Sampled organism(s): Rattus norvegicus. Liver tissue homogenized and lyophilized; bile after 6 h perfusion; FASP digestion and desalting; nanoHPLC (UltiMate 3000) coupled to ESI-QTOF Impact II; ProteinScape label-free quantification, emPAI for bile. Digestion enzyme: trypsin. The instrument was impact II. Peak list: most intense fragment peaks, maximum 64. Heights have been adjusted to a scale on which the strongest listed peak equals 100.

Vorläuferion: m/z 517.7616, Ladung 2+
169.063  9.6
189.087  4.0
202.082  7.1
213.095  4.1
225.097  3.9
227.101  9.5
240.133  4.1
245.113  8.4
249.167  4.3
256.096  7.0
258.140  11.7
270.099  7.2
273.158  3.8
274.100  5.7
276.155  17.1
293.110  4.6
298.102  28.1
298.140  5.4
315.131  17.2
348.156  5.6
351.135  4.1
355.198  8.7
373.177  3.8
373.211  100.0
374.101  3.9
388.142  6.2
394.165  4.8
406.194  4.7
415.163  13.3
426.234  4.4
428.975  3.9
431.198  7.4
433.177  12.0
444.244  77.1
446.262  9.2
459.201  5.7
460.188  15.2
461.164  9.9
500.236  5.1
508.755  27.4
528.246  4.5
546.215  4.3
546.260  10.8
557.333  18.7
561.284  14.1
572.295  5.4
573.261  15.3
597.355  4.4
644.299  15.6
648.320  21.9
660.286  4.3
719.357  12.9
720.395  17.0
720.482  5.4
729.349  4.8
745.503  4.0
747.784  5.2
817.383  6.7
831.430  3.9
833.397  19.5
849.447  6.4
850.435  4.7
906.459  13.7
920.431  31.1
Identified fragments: 169.063 [b2-NH3]; 227.101 [int PE]; 258.140 [y2-H2O]; 276.155 [y2]; 298.102 [b3-NH3]; 298.140 [int APE]; 315.131 [b3]; 355.198 [y3-H2O]; 373.211 [y3]; 426.234 [y4-H2O]; 444.244 [y4]; 460.188 [b4-H2O]; 461.164 [b4-NH3]; 508.755 [p-H2O(2+)]; 557.333 [y5]; 573.261 [b5-H2O]; 644.299 [b6-H2O]; 720.395 [y6]; 831.430 [y7-H2O]; 849.447 [y7]; 906.459 [y8]
Likeliest peptide: QGEYIAPEK
Match probability: 99%
Modifications: none
Elemental formula: C46H71N11O16
Calculated monoisotopic mass: 1033.5080 Da
Precursor error: +0.6 ppm
Share of listed intensity explained: 58%
Backbone bonds with an ion: 7 of 8
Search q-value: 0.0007
Precursor neutral mass: 1033.509 Da